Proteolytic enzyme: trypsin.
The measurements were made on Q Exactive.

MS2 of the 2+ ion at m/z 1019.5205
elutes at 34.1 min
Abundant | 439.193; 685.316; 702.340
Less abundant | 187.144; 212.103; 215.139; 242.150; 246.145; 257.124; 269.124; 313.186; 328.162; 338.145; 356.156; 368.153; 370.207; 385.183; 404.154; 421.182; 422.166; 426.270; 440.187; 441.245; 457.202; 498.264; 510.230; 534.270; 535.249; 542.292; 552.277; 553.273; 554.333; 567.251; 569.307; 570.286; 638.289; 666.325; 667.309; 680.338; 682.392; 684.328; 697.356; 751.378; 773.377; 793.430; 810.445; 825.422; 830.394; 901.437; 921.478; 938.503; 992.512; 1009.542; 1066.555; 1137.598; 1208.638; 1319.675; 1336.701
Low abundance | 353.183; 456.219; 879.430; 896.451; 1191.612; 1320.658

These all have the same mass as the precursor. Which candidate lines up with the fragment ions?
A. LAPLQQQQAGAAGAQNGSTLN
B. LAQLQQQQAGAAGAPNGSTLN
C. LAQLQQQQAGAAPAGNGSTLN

B - LAQLQQQQAGAAGAPNGSTLN. Matched fragment ions of the b and y series: 1 for A, 16 for B and 13 for C.

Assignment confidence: 0.99
Peak labels: [(187.144, "internal TL-CO"), (212.103, "internal PN"), (215.139, "internal TL"), (242.150, "internal QL"), (246.145, "y2"), (257.124, "internal QQ"), (269.124, "internal PNG"), (313.186, "b3"), (328.162, "internal QQA"), (356.156, "internal PNGS"), (370.207, "internal QLQ"), (385.183, "internal QQQ"), (426.270, "b4"), (441.245, "internal AQLQ"), (456.219, "internal QQQA"), (457.202, "internal PNGST"), (498.264, "internal QLQQ"), (554.333, "b5"), (570.286, "internal PNGSTL"), (682.392, "b6"), (684.328, "y7-H2O"), (685.316, "y7-NH3"), (702.340, "y7"), (773.377, "y8"), (810.445, "b7"), (830.394, "y9"), (901.437, "y10"), (921.478, "b8-NH3"), (938.503, "b8"), (992.512, "b9-NH3"), (1009.542, "b9"), (1066.555, "b10"), (1137.598, "b11"), (1191.612, "b12-NH3"), (1208.638, "b12"), (1319.675, "b14-NH3"), (1336.701, "b14")]